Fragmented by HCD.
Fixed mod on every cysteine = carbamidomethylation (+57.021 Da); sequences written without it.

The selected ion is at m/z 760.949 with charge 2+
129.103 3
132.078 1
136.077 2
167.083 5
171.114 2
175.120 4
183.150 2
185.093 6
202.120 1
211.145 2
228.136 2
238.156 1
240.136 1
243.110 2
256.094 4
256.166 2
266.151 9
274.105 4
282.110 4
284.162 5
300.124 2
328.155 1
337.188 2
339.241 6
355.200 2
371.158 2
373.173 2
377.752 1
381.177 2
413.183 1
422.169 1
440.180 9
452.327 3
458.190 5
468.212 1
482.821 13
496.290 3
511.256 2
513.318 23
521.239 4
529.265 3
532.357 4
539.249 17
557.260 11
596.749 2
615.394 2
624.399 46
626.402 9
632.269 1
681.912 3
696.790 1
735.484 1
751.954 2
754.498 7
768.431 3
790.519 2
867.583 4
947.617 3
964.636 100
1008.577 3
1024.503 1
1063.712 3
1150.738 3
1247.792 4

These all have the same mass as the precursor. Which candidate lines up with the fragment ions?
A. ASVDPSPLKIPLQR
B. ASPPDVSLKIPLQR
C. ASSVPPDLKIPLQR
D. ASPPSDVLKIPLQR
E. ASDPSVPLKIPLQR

Best fit: E

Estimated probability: 99%
Explained peaks: 175.120 is y(1); 513.318 is y(4); 626.402 is y(5); 754.498 is y(6); 867.583 is y(7); 964.636 is y(8); 482.821 is y(8)(2+); 1063.712 is y(9); 532.357 is y(9)(2+); 1150.738 is y(10); 1247.792 is y(11); 624.399 is y(11)(2+); 681.912 is y(12)(2+); 274.105 is b(3); 371.158 is b(4); 458.190 is b(5); 557.260 is b(6); 1008.577 is b(10); 496.290 is y(4)-NH3; 947.617 is y(8)-NH3; 615.394 is y(11)-H2O(2+); 256.094 is b(3)-H2O; 440.180 is b(5)-H2O; 539.249 is b(6)-H2O; 529.265 is a(6); 167.083 is int PS-H2O; 183.150 is int PL-CO; 185.093 is int PS; 211.145 is int PL; 266.151 is int PSV-H2O; 284.162 is int PSV; 339.241 is int PLK; 452.327 is int PLKI